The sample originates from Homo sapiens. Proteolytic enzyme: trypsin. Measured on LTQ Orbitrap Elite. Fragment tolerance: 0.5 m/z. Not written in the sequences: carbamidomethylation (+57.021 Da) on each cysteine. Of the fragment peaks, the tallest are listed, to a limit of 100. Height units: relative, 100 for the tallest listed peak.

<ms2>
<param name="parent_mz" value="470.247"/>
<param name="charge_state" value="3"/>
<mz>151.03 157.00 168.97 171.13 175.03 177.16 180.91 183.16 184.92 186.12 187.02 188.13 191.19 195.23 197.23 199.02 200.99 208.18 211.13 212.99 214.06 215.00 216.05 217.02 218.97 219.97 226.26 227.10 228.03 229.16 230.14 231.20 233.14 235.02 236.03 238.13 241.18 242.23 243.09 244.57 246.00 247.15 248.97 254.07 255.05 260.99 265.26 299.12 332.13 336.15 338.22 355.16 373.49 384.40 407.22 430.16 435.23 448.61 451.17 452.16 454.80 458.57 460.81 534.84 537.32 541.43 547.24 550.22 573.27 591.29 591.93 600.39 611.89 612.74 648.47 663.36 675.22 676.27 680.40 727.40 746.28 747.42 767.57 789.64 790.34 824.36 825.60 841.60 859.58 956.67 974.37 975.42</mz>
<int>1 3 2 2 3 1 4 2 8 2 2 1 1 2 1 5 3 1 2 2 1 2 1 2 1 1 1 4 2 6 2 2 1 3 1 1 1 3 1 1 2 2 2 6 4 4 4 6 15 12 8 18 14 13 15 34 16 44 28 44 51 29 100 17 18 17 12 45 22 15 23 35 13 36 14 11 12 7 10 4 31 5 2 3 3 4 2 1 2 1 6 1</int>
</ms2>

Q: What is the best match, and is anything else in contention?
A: {"LAPDYDALDVANK[+4.0251]": "confident, 99%"}

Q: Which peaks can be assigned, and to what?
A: 550.22 (y5) | 612.74 (y11^2) | 430.16 (b8^2) | 746.28 (b7) | 573.27 (b11^2) | 537.32 (b10^2) | 435.23 (y4) | 332.13 (y6^2) | 373.49 (b7^2) | 648.47 (y12^2) | 675.22 (b6) | 336.15 (y3) | 663.36 (y6) | 184.92 (b2) | 338.22 (b6^2) | 676.27 (b6 isotope) | 254.07 (a3) | 974.37 (b9) | 747.42 (b7 isotope) | 265.26 (y2) | 157.00 (a2) | 247.15 (y2-H2O) | 975.42 (b9 isotope)

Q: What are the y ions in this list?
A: y2, y3, y4, y5, y6, y11 and y12.

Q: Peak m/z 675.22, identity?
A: At m/z 675.22 the ion is b6, which denotes the first 6 residues (LAPDYD), charge 1+.